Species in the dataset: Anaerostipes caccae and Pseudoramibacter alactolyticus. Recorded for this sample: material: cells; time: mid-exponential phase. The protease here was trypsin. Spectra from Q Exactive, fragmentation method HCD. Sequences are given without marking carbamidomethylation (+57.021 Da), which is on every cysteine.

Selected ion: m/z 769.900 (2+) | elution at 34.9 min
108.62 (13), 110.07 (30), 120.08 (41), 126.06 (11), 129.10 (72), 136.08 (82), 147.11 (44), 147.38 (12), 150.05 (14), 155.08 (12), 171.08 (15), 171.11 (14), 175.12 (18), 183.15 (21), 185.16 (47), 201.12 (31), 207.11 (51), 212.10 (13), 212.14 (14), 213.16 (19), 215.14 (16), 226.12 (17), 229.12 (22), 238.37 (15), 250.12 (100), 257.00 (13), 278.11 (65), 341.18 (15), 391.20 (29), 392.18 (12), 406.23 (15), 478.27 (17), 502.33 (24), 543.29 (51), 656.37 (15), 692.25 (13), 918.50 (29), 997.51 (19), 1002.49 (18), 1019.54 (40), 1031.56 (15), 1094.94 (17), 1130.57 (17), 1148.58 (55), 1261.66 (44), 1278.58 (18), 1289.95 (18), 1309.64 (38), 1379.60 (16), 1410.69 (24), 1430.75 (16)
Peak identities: y1 +K = 147.11, y4 +SAT = 406.23, y5 +H = 543.29, y6 +I = 656.37, y8 +YV = 918.50, y9 +T = 1019.54, y10 +E = 1148.58, y11 +I = 1261.66, b2 +NY = 278.11, b3 +I = 391.20, y1-H2O = 129.10, y10-H2O = 1130.57, a2 = 250.12, int VI-CO = 185.16, int VI = 213.16, H immonium = 110.07, Y immonium = 136.08
ID: NYIETYVIHSATK, probability 99%
Mods: none | Explained intensity: 54% | Backbone bonds with an ion: 8 of 12 | Protein: Penicillin-binding protein 1A (ANACAC_02577, B0MG67) | Protein positions: 289-301 | Neutral mass: 1537.785 Da